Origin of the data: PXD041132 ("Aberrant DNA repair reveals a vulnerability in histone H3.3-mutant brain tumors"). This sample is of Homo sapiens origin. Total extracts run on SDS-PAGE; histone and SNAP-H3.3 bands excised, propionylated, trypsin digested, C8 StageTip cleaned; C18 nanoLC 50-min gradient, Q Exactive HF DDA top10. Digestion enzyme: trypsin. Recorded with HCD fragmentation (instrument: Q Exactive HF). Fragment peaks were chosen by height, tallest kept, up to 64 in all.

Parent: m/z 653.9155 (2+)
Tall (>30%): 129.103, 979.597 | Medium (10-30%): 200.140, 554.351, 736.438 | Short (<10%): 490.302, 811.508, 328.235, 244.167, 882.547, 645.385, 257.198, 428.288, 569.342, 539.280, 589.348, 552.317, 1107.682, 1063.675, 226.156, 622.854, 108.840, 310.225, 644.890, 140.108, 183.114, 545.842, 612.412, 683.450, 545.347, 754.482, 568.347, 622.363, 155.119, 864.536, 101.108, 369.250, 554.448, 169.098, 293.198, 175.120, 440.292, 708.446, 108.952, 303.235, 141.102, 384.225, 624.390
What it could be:
  AKKPAGAAK[Propionyl]K[Propionyl]PK	90%
Chemical formula: C60H107N17O15; Calculated mass: 1305.8133 Da; Share of listed intensity explained: 83%; Backbone bonds with an ion: 9 of 11; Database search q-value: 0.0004; Organism: Homo sapiens; Precursor neutral mass: 1305.816 Da; Residues the ladder does not order: A1-K2, P11-K12
Assignments: immonium K at 101.11, y1-H2O at 129.10, internal PA-CO at 141.10, internal PA at 169.10, b2-NH3 at 183.11, b2 at 200.14, y2-H2O at 226.16, y2 at 244.17, internal KK at 257.20, b3-H2O at 310.23, b3 at 328.24, internal K[Propionyl]K[Propionyl] at 369.25, internal GAAK[Propionyl] at 384.23, y3 at 428.29, internal AK[Propionyl]K[Propionyl] at 440.29, y9++ at 490.30, y10-NH3++ at 545.84, internal PAGAAK[Propionyl] at 552.32, y10++ at 554.35, y4 at 612.41, b7 at 624.39, y5 at 683.45, y6 at 754.48, y7 at 811.51, y8 at 882.55, y9 at 979.60, b10 at 1063.68, y10 at 1107.68